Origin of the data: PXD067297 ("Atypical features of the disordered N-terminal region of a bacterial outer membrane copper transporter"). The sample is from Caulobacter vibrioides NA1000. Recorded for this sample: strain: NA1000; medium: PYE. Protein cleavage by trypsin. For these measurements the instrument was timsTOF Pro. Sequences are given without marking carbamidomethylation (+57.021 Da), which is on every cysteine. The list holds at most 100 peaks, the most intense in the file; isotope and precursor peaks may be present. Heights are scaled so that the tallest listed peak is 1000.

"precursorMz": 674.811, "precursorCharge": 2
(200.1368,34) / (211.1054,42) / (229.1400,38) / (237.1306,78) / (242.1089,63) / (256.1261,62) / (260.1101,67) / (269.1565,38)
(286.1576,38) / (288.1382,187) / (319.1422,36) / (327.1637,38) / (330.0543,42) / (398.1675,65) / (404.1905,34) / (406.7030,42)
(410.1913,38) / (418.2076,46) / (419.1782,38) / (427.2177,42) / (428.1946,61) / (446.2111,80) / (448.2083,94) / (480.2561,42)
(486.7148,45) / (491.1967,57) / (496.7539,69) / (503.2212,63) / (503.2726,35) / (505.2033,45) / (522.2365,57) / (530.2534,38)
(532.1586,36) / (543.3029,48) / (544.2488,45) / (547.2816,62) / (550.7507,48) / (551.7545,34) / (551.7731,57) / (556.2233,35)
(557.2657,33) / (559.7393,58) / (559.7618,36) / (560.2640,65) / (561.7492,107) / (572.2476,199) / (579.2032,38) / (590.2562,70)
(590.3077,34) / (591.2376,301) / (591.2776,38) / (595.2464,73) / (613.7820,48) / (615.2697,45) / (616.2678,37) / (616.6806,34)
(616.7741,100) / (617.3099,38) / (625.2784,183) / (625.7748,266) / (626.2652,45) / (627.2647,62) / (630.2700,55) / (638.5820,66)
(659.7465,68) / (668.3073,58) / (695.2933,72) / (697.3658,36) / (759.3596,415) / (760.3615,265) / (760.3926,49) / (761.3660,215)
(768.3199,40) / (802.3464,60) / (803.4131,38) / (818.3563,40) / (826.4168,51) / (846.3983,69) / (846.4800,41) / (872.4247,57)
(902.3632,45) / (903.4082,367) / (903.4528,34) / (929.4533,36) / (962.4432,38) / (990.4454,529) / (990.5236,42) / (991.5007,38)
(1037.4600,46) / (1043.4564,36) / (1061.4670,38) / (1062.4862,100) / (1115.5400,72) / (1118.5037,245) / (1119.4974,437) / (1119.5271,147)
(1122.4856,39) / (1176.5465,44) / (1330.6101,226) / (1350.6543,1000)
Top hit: VMGASGSPDVSADR, 0.99
Calculated mass: 1347.6089 Da; Intensity explained: 42%; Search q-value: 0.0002; Taxon: Caulobacter vibrioides; Observed mass: 1347.607 Da; Peptide ends: one end was not made by the enzyme; Order not fixed by the main ion series: P8-D9, S11-R14
What each peak is: 448.2083: y(4) | 547.2816: y(5) | 759.3596: y(7) | 846.3983: y(8) | 903.4082: y(9) | 990.4454: y(10) | 1061.4670: y(11) | 1118.5037: y(12) | 559.7618: y(12)^2+ | 625.2784: y(13)^2+ | 288.1382: b(3) | 446.2111: b(5) | 503.2212: b(6) | 590.2562: b(7) | 802.3464: b(9) | 530.2534: y(5)-NH3 | 486.7148: y(10)-H2O^2+ | 1043.4564: y(11)-H2O | 522.2365: y(11)-H2O^2+ | 550.7507: y(12)-H2O^2+ | 616.7741: y(13)-NH3^2+ | 428.1946: b(5)-H2O | 572.2476: b(7)-H2O | 418.2076: a(5) | 625.7748: y(13)^2+ isotope | 760.3615: y(7) isotope | 761.3660: y(7) 2nd isotope